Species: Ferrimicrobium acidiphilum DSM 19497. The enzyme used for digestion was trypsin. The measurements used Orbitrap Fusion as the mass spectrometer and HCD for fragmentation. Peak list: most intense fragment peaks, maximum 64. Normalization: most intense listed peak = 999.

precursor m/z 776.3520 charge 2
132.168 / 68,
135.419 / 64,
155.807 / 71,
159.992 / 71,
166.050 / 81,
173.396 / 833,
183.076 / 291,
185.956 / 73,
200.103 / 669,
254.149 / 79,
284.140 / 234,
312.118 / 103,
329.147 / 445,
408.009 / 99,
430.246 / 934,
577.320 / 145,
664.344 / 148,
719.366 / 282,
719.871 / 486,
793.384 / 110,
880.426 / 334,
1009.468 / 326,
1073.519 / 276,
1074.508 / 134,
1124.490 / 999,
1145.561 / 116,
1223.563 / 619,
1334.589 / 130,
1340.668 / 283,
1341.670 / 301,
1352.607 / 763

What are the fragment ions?
430.246 is y3 +PWK; 577.320 is y4 +F; 664.344 is y5 +S; 793.384 is y6 +E; 880.426 is y7 +S; 1009.468 is y8 +E; 1124.490 is y9 +D; 1223.563 is y10 +V; 1352.607 is y11 +E; 200.103 is b2 +AQ; 329.147 is b3 +E; 1334.589 is y11-H2O; 183.076 is b2-NH3; 312.118 is b3-NH3; 284.140 is PW internal

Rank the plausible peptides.
AQEVDESESFPWK - firm, 99%

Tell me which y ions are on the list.
y3, y4, y5, y6, y7, y8, y9, y10 and y11.

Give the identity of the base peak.
m/z 1124.490 represents y9, namely the last 9 residues (DESESFPWK), charge 1+.